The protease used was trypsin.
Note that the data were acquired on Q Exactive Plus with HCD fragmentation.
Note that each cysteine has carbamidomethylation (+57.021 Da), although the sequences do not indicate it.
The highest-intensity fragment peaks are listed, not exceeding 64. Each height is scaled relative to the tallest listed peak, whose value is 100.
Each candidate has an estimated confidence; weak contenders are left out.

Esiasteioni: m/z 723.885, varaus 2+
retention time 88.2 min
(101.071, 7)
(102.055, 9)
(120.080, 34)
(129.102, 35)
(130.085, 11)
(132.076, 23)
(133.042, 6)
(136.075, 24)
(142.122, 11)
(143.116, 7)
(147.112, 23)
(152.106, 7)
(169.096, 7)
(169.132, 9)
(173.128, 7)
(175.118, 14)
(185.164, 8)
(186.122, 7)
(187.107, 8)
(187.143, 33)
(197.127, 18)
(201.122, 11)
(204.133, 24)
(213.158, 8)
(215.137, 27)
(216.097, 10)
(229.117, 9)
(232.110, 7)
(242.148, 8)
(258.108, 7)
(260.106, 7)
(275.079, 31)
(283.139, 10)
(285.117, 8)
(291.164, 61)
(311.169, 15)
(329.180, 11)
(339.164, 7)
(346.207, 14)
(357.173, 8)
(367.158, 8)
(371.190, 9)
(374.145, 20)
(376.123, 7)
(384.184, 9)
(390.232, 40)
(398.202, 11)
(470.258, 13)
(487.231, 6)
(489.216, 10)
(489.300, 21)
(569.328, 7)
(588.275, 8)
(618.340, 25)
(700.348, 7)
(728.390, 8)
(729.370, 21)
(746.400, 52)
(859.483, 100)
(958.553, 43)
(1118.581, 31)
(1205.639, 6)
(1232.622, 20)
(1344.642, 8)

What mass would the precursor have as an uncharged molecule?
1445.755 Da, found by subtracting 1.00728 from the m/z and multiplying the difference by 2.

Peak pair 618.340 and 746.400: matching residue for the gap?
The difference is 128.060, which corresponds to glutamine (Q), residue mass 128.059.

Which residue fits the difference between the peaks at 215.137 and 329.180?
The gap comes to 114.043. The residue that fits is asparagine (N), residue mass 114.043.

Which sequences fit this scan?
LTNCVIQEVVSGK
Probability correct: 99%

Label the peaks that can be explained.
- y1+, 147.112
- y2+, 204.133
- y3+, 291.164
- y4+, 390.232
- y5+, 489.300
- y6+, 618.340
- y7+, 746.400
- y8+, 859.483
- y9+, 958.553
- y10+, 1118.581
- y11+, 1232.622
- b2+, 215.137
- b3+, 329.180
- b5+, 588.275
- y1-H2O+, 129.102
- y1-NH3+, 130.085
- y2-H2O+, 186.122
- y2-NH3+, 187.107
- y7-H2O+, 728.390
- y7-NH3+, 729.370
- b2-H2O+, 197.127
- b3-H2O+, 311.169
- a2+, 187.143
- internal-VI-CO, 185.164
- internal-EV-CO, 201.122
- internal-VI, 213.158
- internal-TN, 216.097
- internal-EV, 229.117
- internal-CV-CO, 232.110
- internal-IQ, 242.148
- internal-QE, 258.108
- internal-CV, 260.106
- internal-NC, 275.079
- internal-QEV-H2O, 339.164
- internal-QEV, 357.173
- internal-IQE, 371.190
- internal-NCV, 374.145
- internal-TNC, 376.123
- internal-VIQE, 470.258
- internal-NCVI, 487.231
- immonium Q, 101.071
- immonium E, 102.055
- immonium C(cam), 133.042

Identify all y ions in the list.
y1, y2, y3, y4, y5, y6, y7, y8, y9, y10 and y11.

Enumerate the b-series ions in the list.
b2, b3 and b5.

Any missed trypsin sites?
Missed cleavages: none.

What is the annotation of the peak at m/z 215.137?
m/z 215.137 is labelled b2+, which refers to the first 2 residues (LT), charge 1+.